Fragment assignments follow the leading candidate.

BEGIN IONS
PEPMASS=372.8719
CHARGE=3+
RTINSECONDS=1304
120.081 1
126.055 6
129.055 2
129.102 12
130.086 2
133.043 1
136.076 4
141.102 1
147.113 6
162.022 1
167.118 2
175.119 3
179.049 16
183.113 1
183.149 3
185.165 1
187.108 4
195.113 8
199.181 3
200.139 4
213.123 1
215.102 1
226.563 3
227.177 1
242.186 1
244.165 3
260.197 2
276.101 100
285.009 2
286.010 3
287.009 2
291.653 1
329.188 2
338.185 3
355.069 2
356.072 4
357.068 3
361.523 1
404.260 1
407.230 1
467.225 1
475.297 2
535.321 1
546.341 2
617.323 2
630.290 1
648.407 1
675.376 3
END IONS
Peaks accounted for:
147.113: y1 +K
404.260: y3 +TR
475.297: y4 +A
675.376: y6 +EA
129.102: y1-H2O
130.086: y1-NH3
329.188: y6-H2O++
200.139: a2
Best match: NIDVEAATRK
Chance of being right: 80%
Also possible: other (prob. 20%)

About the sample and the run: Biological source: Fervidobacterium pennivorans DSM 9078. Sample conditions: strain: DSM 9078; genome: CP003260. Digestion protease: trypsin. Analysis was carried out on Orbitrap Exploris 480.